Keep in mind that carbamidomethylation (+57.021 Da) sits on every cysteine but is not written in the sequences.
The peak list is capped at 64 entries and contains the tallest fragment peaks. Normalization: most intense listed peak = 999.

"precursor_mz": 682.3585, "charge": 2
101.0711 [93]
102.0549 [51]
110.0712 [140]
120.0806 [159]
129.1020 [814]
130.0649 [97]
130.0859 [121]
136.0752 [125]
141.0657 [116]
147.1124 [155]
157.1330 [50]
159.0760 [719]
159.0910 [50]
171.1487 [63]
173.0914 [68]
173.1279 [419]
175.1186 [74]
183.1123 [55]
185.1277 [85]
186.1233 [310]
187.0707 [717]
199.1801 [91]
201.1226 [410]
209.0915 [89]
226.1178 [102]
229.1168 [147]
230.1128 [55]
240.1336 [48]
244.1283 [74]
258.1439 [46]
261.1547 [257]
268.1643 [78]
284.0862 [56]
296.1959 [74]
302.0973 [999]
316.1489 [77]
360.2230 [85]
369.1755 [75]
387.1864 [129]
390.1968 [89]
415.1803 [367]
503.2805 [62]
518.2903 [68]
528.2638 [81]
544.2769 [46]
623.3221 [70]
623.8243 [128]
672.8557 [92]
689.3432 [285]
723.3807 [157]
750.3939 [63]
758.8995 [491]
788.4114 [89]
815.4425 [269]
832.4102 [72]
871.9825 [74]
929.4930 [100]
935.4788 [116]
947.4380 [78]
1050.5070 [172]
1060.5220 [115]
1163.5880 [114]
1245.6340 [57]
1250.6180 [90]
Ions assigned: 147.11 is y1+ +K, 390.20 is y3+ +NE, 503.28 is y4+ +L, 689.34 is y6+ +GE, 788.41 is y7+ +V, 935.48 is y8+ +F, 1050.51 is y9+ +D, 1163.59 is y10+ +L, 1250.62 is y11+ +S, 201.12 is b2+ +IS, 129.10 is y1-H2O+, 130.09 is y1-NH3+, 258.14 is y2-H2O+, 183.11 is b2-H2O+, 296.20 is b3-H2O+, 173.13 is a2+, 316.15 is SLD internal, 102.05 is imm E, 120.08 is imm F
Best match: ISLDFVGELNEK
Certainty: 0.98
Modified residues: none; Formula: C61H98N14O21; Mass error: -0.5 ppm; Taxon: Brugia malayi

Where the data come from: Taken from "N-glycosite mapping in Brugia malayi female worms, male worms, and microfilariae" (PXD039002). Source organism: Brugia malayi. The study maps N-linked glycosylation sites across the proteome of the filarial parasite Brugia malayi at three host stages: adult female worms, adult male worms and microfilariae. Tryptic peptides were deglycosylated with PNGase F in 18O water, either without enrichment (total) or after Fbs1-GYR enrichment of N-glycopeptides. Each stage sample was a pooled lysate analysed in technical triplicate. Protease for the digest: trypsin. The mass spectrometer used for acquisition was Q Exactive.